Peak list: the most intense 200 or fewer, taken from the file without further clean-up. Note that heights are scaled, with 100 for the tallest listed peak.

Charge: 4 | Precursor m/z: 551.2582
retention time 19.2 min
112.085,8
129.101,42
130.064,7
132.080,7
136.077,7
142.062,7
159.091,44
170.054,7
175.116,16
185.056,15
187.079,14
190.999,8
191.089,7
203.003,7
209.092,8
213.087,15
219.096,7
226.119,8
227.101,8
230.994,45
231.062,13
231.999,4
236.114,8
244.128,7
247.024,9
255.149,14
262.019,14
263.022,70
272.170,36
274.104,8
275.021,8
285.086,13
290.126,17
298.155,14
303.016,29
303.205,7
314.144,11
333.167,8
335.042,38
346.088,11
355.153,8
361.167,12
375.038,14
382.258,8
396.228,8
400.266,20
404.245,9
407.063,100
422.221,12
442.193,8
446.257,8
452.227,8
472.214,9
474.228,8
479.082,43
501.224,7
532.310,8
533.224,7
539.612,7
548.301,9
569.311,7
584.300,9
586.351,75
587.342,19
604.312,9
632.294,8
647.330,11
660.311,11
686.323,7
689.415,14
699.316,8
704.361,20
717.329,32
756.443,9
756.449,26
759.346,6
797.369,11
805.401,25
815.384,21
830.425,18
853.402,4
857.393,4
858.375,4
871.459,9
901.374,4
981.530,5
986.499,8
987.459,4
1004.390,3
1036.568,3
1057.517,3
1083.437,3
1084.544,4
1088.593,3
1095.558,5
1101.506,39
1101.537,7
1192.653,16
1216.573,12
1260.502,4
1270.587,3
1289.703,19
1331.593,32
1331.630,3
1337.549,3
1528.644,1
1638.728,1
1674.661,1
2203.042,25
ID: DKKPDTWDDDDDGIWKPR, probability 98%
Modifications: none; Monoisotopic mass: 2201.0025 Da; Precursor mass error: +0.5 ppm; Share of listed intensity explained: 27%
Labelled peaks: 159.091 immonium W, 175.116 y1, 226.119 b2-H2O, 227.101 b2-NH3, 244.128 b2, 255.149 y2-NH3, 272.170 y2, 346.088 int(DDD), 400.266 y3, 472.214 int(DGIW), 569.311 y4-NH3, 584.300 b5, 586.351 y4, 756.449 y6, 759.346 y12++, 853.402 b7-H2O, 858.375 y14-H2O++, 871.459 y7, 986.499 y8, 1101.506 b9, 1101.537 y9, 1216.573 y10, 1331.593 y11

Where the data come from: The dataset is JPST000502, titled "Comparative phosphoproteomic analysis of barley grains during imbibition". Sample details: organism: Hordeum vulgare; strain: Golden Promise; material: embryo; extract: phosphopeptide enrichment (HAMMOC, titania). Proteins were cut into peptides with trypsin. The peptides were measured on TripleTOF 5600.